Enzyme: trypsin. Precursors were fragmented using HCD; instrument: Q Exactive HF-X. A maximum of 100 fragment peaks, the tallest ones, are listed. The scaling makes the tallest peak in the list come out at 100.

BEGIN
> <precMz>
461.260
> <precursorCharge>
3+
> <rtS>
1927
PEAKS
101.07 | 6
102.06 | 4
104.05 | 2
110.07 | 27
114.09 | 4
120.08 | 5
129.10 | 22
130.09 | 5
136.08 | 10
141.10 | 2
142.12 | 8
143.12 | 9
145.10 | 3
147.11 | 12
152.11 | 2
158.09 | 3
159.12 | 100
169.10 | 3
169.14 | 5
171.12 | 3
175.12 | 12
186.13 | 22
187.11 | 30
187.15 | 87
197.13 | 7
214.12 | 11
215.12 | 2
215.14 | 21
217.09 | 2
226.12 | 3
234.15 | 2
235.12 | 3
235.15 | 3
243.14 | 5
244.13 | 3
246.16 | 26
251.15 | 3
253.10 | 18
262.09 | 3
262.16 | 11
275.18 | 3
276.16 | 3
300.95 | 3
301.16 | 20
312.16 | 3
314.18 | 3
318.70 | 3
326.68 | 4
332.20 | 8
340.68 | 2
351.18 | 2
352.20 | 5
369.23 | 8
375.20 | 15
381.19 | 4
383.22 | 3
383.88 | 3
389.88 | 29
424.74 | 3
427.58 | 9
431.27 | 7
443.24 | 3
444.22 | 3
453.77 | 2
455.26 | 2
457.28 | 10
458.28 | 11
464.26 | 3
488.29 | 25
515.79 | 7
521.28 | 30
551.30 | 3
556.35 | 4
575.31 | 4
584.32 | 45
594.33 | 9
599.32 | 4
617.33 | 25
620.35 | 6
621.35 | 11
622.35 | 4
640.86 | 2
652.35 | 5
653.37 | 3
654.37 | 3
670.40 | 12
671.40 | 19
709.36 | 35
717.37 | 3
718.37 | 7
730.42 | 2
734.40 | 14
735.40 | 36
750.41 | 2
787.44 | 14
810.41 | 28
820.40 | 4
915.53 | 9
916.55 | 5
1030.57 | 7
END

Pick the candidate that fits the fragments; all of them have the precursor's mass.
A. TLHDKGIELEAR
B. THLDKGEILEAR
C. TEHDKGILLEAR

Candidate A.

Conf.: 99%
Peaks accounted for: 102.06 imm E, 110.07 imm H, 158.09 y_1-NH3, 175.12 y_1, 187.15 a_2, 197.13 b_2-H2O, 215.14 b_2, 246.16 y_2, 301.16 internal DKG, 314.18 internal LEA, 326.68 b_6 2+, 352.20 b_3, 375.20 y_3, 381.19 internal HDK, 383.22 b_7 2+, 389.88 y_10 3+, 427.58 y_11 3+, 455.26 p-H2O 3+, 488.29 y_4, 515.79 y_9 2+, 575.31 y_10-H2O 2+, 584.32 y_10 2+, 599.32 y_5-H2O, 617.33 y_5, 640.86 y_11 2+, 652.35 b_6, 730.42 y_6, 787.44 y_7, 915.53 y_8, 1030.57 y_9